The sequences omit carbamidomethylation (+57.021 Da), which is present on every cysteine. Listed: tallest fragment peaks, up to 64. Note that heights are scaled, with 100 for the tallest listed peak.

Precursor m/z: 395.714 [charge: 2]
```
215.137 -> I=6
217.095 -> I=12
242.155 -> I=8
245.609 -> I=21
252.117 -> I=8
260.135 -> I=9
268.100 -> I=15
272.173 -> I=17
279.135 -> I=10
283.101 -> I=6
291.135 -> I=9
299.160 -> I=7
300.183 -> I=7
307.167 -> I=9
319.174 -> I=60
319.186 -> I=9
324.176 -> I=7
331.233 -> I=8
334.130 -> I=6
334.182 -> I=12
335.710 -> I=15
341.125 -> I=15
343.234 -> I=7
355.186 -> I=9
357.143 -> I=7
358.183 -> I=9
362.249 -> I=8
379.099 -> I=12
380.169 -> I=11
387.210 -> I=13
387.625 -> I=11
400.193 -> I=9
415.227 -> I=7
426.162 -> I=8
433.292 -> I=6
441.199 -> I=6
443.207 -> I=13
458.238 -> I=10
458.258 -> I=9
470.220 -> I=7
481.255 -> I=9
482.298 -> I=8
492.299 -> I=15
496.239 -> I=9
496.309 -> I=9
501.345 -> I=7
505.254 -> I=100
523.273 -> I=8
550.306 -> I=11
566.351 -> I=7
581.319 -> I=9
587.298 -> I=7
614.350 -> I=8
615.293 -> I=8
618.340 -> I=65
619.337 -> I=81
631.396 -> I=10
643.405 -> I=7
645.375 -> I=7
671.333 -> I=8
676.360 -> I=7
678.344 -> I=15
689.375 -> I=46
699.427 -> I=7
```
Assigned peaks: {"319.174": "y3+", "505.254": "y4+", "618.340": "y5+", "689.375": "y6+", "458.238": "int. ALWS"}
Hits: {"TALWSGR": "secure, 98%"}
Modifications: none | Elemental formula: C35H55N11O10 | Monoisotopic mass: 789.4133 Da | Explained intensity: 31% | Protein match: Sulfatase (BruAb2_1121, Q576E2) | Protein's organism: Brucella abortus | Measured neutral mass: 789.413 Da | Order not fixed by the main ion series: S5-R7

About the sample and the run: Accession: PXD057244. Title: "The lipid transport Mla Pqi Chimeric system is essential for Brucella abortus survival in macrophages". This sample is of Brucella abortus origin. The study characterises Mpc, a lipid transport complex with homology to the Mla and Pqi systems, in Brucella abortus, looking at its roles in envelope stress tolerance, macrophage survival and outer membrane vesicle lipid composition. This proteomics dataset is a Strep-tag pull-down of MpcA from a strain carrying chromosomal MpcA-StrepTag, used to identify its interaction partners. Sample conditions: material: cell lysate; extract: Strep-tag affinity pull-down of MpcA (MagStrep XT beads). The digest was prepared with trypsin. Instrument used: timsTOF Pro.